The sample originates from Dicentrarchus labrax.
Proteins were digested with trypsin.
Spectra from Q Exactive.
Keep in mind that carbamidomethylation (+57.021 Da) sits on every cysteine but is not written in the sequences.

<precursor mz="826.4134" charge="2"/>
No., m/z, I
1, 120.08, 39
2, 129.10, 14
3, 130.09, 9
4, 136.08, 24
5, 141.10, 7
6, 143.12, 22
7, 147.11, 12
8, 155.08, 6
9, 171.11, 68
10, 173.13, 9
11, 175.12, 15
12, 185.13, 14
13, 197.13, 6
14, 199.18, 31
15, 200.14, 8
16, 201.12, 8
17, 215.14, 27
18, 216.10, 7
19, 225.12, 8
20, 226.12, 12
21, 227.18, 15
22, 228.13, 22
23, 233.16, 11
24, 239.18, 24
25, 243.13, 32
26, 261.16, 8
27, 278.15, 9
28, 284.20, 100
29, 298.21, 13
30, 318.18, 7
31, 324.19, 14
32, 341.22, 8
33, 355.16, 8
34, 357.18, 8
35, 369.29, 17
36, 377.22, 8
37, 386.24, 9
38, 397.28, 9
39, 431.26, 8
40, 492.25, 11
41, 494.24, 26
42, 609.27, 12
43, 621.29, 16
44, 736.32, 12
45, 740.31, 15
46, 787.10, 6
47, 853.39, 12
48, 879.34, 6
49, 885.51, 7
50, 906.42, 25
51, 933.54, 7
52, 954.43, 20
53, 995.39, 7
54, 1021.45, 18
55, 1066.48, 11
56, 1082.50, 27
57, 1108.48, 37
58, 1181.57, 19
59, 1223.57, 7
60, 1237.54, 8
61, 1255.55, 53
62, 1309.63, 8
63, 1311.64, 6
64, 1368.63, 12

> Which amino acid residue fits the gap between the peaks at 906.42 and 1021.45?
That is a gap of 115.03, so it matches aspartate (D) (residue mass 115.03).

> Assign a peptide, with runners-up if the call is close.
VALIFSDGLDEDVMK (99%)

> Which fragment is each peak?
147.11 y1
278.15 y2
377.22 y3
492.25 y4
621.29 y5
736.32 y6
906.42 y8
1021.45 y9
1108.48 y10
1255.55 y11
1368.63 y12
171.11 b2
284.20 b3
397.28 b4
129.10 y1-H2O
130.09 y1-NH3
1237.54 y11-H2O
143.12 a2
369.29 a4
185.13 internal AL
199.18 internal LI-CO
227.18 internal LI
233.16 internal IF-CO
261.16 internal IF
298.21 internal ALI
120.08 Imm-F

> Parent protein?
Collagen type VI alpha 6 chain (LOC127362986, A0A8P4G331), residues 1488 to 1502; the same sequence is also encoded elsewhere (other genes: 1).

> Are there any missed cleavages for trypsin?
None were missed.

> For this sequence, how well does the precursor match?
The error is -3.2 ppm, given a calculated m/z of 826.4160.

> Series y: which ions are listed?
y1, y2, y3, y4, y5, y6, y8, y9, y10, y11 and y12.